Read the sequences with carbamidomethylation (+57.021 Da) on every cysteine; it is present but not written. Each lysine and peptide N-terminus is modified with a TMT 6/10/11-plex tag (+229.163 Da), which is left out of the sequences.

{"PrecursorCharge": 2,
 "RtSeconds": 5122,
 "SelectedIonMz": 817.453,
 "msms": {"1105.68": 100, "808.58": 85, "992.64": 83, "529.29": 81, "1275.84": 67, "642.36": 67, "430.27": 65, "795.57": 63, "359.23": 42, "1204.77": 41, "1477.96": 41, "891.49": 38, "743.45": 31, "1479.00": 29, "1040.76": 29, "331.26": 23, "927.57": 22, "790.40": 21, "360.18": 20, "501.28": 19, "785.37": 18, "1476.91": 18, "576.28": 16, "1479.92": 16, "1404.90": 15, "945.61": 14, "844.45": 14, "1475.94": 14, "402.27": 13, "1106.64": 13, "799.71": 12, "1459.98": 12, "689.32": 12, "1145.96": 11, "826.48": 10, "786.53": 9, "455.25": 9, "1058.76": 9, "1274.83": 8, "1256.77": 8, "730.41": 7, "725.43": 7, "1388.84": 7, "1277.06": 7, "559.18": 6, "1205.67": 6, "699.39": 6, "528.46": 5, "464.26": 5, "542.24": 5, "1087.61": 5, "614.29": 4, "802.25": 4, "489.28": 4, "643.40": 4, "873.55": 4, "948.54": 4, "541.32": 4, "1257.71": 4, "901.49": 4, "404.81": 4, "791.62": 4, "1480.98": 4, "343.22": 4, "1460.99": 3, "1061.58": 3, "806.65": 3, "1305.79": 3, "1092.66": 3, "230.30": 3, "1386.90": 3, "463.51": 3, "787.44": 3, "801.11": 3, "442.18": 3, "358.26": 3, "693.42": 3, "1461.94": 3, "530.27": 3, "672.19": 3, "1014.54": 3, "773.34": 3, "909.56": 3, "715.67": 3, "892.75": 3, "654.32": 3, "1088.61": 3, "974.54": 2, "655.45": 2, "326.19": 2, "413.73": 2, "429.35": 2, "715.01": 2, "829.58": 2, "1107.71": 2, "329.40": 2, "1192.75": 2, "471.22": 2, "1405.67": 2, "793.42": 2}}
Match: EAVLTTTISENAR (99%)
Explained intensity: 70% | Cleavages seen: 11 of 12 | Protein match: Glia maturation factor beta (PAPYR_7412, A0ABQ8UG72) | Protein positions: 4-16 | Measured neutral mass: 1632.891 Da | Order not fixed by the main ion series: A12-R13
Assigned peaks: 1105.68 is y10, 808.58 is parent-H2O++, 992.64 is y9, 529.29 is b3, 1275.84 is y12, 642.36 is b4, 430.27 is b2, 359.23 is b1, 1204.77 is y11, 891.49 is y8, 743.45 is b5, 1040.76 is b8-H2O, 331.26 is a1, 927.57 is b7-H2O, 790.40 is y7, 360.18 is y3, 501.28 is a3, 576.28 is y5, 945.61 is b7, 844.45 is b6, 402.27 is a2, 1106.64 is y10 M+1, 689.32 is y6, 826.48 is b6-H2O, 1058.76 is b8, 1274.83 is b10, 1256.77 is b10-H2O, 725.43 is b5-H2O, 1388.84 is b11, 559.18 is y5-NH3, 1205.67 is y11 M+1, 1087.61 is y10-H2O, 489.28 is y4, 643.40 is b4 M+1, 873.55 is y8-H2O, 343.22 is y3-NH3, 530.27 is b3 M+1, 773.34 is y7-NH3, 974.54 is y9-H2O, 471.22 is y4-H2O

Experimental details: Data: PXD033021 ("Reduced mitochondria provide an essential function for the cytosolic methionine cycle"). Organism of origin: Paratrimastix pyriformis. Recorded for this sample: material: cells; tmt channels: differential centrifugation subcellular fractions (LOPIT). The peptides result from digestion with trypsin. Fragmentation: CID; instrument: Orbitrap Fusion. Expect fragment mass errors of up to 0.5 m/z.